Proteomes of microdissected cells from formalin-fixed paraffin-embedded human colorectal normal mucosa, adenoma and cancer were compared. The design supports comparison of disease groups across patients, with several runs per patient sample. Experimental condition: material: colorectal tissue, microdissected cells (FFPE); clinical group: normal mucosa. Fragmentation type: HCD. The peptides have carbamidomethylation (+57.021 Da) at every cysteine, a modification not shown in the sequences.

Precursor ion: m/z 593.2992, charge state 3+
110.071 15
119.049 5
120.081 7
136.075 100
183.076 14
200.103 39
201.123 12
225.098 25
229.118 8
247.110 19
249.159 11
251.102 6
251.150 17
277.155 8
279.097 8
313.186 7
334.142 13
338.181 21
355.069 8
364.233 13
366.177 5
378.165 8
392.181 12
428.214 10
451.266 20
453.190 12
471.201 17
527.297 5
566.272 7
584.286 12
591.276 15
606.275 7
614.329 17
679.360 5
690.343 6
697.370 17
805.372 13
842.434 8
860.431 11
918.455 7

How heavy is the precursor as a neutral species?
In daltons, 1776.876, from (m/z − 1.00728) × 3.

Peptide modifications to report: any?
No, none to report.

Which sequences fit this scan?
#1 AQLDYVDLYLIHSPM (confidence 99%)

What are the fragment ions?
- 247.110: y2
- 334.142: y3
- 471.201: y4
- 584.286: y5
- 697.370: y6
- 860.431: y7
- 200.103: b2
- 313.186: b3
- 428.214: b4
- 591.276: b5
- 690.343: b6
- 805.372: b7
- 918.455: b8
- 453.190: y4-H2O
- 566.272: y5-H2O
- 679.360: y6-H2O
- 183.076: b2-NH3
- 201.123: internal-LD-CO
- 225.098: internal-HS
- 229.118: internal-LD
- 249.159: internal-LY-CO
- 251.102: internal-DY-CO
- 251.150: internal-IH
- 277.155: internal-LY
- 279.097: internal-DY
- 338.181: internal-IHS
- 364.233: internal-LIH
- 378.165: internal-DYV
- 392.181: internal-LDY
- 451.266: internal-LIHS
- 527.297: internal-YLIH
- 110.071: imm H
- 136.075: imm Y

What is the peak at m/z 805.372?
m/z 805.372 is due to b7, that is, the first 7 residues (AQLDYVD), charge 1+.

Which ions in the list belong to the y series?
y2, y3, y4, y5, y6 and y7.